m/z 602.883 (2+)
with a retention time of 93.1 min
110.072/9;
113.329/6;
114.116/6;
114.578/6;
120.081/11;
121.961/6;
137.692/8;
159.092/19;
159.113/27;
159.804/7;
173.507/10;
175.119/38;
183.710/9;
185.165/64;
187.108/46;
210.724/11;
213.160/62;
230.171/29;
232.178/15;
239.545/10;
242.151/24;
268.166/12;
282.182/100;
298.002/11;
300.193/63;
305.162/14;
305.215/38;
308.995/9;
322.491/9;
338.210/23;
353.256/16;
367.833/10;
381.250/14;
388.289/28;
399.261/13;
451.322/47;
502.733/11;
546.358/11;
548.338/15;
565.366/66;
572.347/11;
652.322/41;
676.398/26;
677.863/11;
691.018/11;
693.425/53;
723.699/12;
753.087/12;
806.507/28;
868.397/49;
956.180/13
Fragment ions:
| m/z | ion |
|---|---|
| 451.322 | y1 +K[TMTpro] |
| 565.366 | y2 +N |
| 693.425 | y3 +Q |
| 806.507 | y4 +L |
| 213.160 | b2 +LV |
| 300.193 | b3 +S |
| 399.261 | b4 +V |
| 548.338 | y2-NH3 |
| 676.398 | y3-NH3 |
| 282.182 | b3-H2O |
| 381.250 | b4-H2O |
| 185.165 | a2 |
| 159.113 | internal VS-CO |
| 187.108 | internal VS |
| 242.151 | internal LQ |
| 305.215 | cleaved tag |
Candidate sequences:
  LVSVLQNK[TMTpro]	secure, 99%
Explained intensity: 57%
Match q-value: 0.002
Measured neutral mass: 1203.751 Da

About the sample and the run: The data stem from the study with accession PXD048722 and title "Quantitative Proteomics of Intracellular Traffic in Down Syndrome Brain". The sample is from Mus musculus. The sample: strain: Ts65Dn x B6C3F1 offspring; material: cerebral cortex synaptic fraction; extract: Triton-insoluble synaptic fraction. Proteins were cut into peptides with trypsin. Instrument of acquisition: Orbitrap Fusion.